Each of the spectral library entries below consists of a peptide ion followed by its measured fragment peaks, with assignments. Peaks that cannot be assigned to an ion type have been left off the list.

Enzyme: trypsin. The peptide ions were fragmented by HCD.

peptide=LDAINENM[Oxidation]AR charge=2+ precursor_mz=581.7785
175.119 ... 52 <y1>
201.123 ... 23 <a2>
229.118 ... 80 <b2>
300.155 ... 69 <b3>
507.232 ... 22 <y4>
636.272 ... 16 <y5>
686.319 ... 67 <y6-CH4SO>
750.319 ... 100 <y6>
863.410 ... 28 <y7>
870.441 ... 24 <y8-CH4SO>
934.440 ... 25 <y8>
985.473 ... 14 <y9-CH4SO>
1049.463 ... 18 <y9>
Confidence: almost certain, 99%

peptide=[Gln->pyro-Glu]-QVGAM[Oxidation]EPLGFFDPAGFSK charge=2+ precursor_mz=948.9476
120.081 ... 14 <imm(F)>
129.102 ... 5 <y1-H2O>
213.087 ... 5 <int DP>
234.144 ... 19 <y2>
259.074 ... 10 <int M[Oxidation]E-H2O>
268.164 ... 4 <int PLG>
276.101 ... 6 <int GAM[Oxidation]>
277.085 ... 35 <int M[Oxidation]E>
311.171 ... 16 <a4>
339.166 ... 64 <b4>
348.121 ... 4 <int AM[Oxidation]E>
381.211 ... 4 <y3>
405.142 ... 5 <int GAM[Oxidation]E>
438.235 ... 6 <y4>
486.201 ... 64 <b5>
551.249 ... 4 <b6-CH4SO>
588.314 ... 4 <y6-H2O>
606.323 ... 100 <y6>
615.246 ... 29 <b6>
641.827 ... 5 <y12++>
721.352 ... 17 <y7>
868.421 ... 21 <y8>
1015.482 ... 13 <y9>
1072.509 ... 33 <y10>
1185.602 ... 6 <y11>
1282.647 ... 79 <y12>
1411.697 ... 11 <y13>
Confidence: almost certain, 99%

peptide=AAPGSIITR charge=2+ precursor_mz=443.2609
127.086 ... 4 <int PG-CO>
143.081 ... 7 <b2>
155.081 ... 13 <int PG>
173.128 ... 7 <int SI-CO>
175.118 ... 7 <y1>
201.123 ... 4 <int SI>
215.138 ... 1 <int IT>
224.103 ... 1 <int PGS-H2O>
242.113 ... 6 <int PGS>
259.139 ... 1 <y2-NH3>
276.166 ... 4 <y2>
286.180 ... 1 <y5-H2O++>
355.198 ... 3 <int PGSI>
363.218 ... 19 <y7-H2O++>
372.223 ... 100 <y7++>
389.249 ... 13 <y3>
502.334 ... 6 <y4>
589.366 ... 23 <y5>
628.373 ... 3 <y6-H2O>
646.387 ... 56 <y6>
726.409 ... 1 <y7-NH3>
743.440 ... 24 <y7>
Confidence: almost certain, 99%

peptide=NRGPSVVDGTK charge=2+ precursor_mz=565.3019
129.102 ... 50 <y1-H2O>
130.086 ... 27 <y1-NH3>
147.113 ... 51 <y1>
230.150 ... 4 <y2-H2O>
248.160 ... 19 <y2>
254.125 ... 10 <b2-NH3>
271.152 ... 13 <b2>
287.171 ... 6 <y3-H2O>
305.181 ... 87 <y3>
402.199 ... 4 <y4-H2O>
420.212 ... 20 <y4>
519.277 ... 14 <y5>
556.297 ... 49 <parent-H2O++>
583.333 ... 13 <a6>
611.328 ... 29 <b6>
682.396 ... 13 <a7>
710.393 ... 33 <b7>
802.422 ... 4 <y8>
825.422 ... 100 <b8>
841.432 ... 4 <y9-H2O>
859.452 ... 22 <y9>
882.445 ... 31 <b9>
955.500 ... 15 <a10>
965.482 ... 11 <b10-H2O>
983.492 ... 25 <b10>
Confidence: almost certain, 99%